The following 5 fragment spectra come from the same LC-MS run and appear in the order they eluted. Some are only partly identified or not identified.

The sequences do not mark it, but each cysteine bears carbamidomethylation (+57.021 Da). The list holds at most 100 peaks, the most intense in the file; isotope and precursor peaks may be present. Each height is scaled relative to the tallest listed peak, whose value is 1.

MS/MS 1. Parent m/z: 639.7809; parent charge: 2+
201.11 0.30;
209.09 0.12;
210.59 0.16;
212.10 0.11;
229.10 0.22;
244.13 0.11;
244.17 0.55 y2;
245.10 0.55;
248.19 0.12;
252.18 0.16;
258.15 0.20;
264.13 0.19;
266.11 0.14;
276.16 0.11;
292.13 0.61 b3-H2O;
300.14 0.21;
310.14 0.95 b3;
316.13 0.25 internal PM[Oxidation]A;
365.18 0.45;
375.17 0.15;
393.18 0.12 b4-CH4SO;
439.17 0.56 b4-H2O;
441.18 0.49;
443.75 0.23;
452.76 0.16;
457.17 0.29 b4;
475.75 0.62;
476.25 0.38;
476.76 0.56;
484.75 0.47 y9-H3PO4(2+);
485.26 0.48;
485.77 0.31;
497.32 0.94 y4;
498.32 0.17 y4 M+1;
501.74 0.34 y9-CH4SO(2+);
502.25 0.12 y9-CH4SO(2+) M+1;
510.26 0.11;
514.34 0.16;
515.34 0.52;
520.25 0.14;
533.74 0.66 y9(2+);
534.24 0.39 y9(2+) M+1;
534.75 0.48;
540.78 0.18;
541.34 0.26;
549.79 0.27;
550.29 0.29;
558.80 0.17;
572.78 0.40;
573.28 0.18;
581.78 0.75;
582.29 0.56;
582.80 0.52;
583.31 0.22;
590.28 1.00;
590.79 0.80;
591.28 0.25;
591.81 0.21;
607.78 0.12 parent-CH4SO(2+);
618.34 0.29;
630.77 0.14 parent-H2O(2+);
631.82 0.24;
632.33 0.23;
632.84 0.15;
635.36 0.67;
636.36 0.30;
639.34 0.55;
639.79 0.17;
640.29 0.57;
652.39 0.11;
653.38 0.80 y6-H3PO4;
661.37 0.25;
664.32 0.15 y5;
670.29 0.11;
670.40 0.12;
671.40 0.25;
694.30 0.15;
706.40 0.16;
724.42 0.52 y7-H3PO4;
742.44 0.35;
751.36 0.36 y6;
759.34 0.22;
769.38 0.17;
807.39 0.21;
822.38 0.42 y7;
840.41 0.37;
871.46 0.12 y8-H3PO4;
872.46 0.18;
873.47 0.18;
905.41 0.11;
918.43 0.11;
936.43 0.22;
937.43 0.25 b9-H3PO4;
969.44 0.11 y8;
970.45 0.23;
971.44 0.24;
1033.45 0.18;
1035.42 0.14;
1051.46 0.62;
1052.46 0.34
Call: [Gln->pyro-Glu]-QTPM[Oxidation]ASS[Phospho]PRPK
Reliability: 99%
Runners-up: nothing close
Modified residues: cyclisation to pyroglutamate on the N-terminus, oxidation on M4 and phosphorylation on S7 | Formula: C50H84N15O20PS | Precursor mass error: -0.2 ppm | Bond coverage: 7 of 10 | Source protein: Heterochromatin protein 1-binding protein 3 (HP1BP3, Q5SSJ5) | Location: 150-160

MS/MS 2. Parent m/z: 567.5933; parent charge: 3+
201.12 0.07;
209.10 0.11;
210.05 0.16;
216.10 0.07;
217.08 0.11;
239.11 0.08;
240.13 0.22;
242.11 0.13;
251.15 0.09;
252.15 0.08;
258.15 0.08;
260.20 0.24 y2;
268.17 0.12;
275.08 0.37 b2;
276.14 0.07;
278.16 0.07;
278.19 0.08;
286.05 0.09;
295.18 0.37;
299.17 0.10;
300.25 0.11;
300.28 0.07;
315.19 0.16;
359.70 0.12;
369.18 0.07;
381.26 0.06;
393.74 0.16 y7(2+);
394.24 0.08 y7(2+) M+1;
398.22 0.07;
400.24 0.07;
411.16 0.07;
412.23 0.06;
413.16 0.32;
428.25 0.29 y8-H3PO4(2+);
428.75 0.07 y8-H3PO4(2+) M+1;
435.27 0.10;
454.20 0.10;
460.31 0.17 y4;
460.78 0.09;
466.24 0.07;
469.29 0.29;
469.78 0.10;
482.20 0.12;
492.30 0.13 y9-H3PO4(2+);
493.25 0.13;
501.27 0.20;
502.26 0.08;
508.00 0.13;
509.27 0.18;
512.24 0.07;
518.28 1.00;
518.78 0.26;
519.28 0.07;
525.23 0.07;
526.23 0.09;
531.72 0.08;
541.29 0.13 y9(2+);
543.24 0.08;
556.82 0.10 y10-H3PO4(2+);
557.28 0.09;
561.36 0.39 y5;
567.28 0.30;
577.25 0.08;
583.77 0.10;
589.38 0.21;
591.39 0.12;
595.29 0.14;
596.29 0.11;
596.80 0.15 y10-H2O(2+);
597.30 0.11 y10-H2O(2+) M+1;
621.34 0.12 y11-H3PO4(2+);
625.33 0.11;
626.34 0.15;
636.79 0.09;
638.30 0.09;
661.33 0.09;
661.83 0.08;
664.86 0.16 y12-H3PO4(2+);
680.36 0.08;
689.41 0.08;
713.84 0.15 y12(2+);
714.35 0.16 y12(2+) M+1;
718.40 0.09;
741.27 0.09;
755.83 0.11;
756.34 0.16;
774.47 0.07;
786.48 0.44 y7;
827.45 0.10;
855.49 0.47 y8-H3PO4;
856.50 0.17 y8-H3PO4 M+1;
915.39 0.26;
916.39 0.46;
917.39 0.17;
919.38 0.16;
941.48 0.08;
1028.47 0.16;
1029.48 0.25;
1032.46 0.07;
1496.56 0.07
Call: NCSEEKS[Phospho]PQTSILK
Reliability: 99%
Runners-up: nothing close
Modified residues: phosphorylation on S7 | Formula: C66H114N19O29PS | Precursor mass error: +5.4 ppm | Bond coverage: 6 of 13 | Source protein: RING finger protein 214 (RNF214, Q8ND24) | Location: 148-161

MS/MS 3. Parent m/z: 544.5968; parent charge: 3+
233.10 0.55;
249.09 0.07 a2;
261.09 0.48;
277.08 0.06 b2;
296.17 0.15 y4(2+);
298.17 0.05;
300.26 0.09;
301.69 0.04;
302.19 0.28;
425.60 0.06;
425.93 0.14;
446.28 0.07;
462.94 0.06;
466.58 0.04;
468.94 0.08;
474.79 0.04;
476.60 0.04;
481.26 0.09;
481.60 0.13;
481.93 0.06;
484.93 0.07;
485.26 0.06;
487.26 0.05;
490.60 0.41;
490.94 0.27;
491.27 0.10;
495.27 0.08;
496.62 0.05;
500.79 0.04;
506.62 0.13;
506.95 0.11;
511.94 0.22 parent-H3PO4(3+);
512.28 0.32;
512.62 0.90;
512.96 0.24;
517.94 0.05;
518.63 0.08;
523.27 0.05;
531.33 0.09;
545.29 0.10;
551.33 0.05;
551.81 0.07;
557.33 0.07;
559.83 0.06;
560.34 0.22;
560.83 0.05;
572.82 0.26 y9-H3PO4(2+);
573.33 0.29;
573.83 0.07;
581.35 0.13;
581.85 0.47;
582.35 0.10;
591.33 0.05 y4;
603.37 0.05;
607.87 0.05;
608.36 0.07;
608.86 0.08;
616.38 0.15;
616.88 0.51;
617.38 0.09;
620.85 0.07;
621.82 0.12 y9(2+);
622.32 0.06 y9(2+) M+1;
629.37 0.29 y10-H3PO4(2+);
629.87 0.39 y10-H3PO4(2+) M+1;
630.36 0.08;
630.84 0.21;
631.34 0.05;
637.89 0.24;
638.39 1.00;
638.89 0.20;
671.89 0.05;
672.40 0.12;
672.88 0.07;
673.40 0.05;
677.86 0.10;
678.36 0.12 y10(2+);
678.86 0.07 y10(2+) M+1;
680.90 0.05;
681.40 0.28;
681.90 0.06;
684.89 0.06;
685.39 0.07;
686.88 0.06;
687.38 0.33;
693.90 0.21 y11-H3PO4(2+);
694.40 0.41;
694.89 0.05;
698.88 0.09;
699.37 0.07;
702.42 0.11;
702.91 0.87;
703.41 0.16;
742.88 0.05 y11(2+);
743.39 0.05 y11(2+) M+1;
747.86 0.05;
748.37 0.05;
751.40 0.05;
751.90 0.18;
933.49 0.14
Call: M[Oxidation]EITIRNS[Phospho]PYRR
Reliability: 75%
Runners-up: M[Oxidation]EIT[Phospho]IRNSPYRR (confidence 15%)

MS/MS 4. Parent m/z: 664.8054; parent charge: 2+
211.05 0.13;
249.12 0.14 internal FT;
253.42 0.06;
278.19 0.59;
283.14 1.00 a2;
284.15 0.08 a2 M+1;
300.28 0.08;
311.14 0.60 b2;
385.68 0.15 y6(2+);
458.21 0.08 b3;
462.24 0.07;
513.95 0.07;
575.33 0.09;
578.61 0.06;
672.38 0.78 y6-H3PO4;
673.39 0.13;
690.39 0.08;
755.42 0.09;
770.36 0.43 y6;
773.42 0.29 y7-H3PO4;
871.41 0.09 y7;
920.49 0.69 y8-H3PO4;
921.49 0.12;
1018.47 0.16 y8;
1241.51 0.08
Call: YFFTGS[Phospho]RDKK
Reliability: 90%
Runners-up: nothing close
Modified residues: phosphorylation on S6 | Formula: C58H86N15O19P | Precursor mass error: +0.0 ppm | Bond coverage: 3 of 9 | Source protein: Elongator complex protein 2 (ELP2, Q6IA86) | Location: 683-692

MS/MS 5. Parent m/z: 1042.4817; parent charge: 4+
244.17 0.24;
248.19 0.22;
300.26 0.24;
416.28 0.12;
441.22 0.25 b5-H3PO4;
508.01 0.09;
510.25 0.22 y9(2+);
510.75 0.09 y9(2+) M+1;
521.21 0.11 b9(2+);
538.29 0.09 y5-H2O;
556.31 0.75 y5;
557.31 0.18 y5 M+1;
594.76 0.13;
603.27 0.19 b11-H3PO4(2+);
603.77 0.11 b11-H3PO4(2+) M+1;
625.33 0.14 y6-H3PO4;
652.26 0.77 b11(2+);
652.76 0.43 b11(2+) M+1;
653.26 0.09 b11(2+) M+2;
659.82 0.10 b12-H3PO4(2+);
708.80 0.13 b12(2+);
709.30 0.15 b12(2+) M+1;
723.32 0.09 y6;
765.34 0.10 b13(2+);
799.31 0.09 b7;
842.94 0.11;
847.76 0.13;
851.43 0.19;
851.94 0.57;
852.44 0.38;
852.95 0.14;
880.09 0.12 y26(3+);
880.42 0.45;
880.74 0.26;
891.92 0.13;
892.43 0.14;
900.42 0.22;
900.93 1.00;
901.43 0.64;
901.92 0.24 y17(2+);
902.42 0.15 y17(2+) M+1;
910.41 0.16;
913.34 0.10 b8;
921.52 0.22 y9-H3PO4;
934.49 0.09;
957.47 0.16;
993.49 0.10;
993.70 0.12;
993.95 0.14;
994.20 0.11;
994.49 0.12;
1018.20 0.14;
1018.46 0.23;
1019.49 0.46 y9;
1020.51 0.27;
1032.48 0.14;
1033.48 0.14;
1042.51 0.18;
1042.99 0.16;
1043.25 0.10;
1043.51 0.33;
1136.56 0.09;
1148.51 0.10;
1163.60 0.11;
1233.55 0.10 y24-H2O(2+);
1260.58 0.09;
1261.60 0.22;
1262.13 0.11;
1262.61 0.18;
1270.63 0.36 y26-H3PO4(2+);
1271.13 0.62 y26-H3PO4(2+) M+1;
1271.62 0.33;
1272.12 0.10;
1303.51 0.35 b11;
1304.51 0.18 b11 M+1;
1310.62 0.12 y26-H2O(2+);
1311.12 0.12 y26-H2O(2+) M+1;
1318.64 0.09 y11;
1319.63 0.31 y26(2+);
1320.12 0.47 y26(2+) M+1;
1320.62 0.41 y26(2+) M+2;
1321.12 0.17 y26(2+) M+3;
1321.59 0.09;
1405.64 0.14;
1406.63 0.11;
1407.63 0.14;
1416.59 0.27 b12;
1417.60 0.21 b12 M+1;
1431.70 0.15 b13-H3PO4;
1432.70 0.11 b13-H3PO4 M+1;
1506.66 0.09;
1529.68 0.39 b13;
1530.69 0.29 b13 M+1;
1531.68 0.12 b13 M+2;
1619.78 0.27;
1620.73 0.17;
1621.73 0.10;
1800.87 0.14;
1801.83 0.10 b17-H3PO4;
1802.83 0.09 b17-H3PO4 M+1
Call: TRGGS[Phospho]PYNQFDIIPGDTLGGHTGPAGDSWLPAKS[Phospho]PPTNK
Reliability: 55%
Runners-up: T[Phospho]RGGSPYNQFDIIPGDTLGGHTGPAGDSWLPAKS[Phospho]PPTNK (confidence 30%)
Source protein: Trinucleotide repeat-containing gene 6B protein (TNRC6B, Q9UPQ9) | Location: 1428-1466

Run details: Source organism: Homo sapiens. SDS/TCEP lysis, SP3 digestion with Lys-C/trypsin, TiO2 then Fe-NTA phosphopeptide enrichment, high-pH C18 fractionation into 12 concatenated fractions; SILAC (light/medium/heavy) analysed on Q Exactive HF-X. Experimental condition: strain: Jurkat (CD22BBz CAR clone) co-incubated with NALM6; material: cells; time: 15 min co-incubation; extract: phosphopeptides (TiO2 and Fe-NTA enrichment); fraction: high pH fraction 5. The digest was prepared with trypsin. Instrument used: Q Exactive HF-X. Fragmentation used: HCD.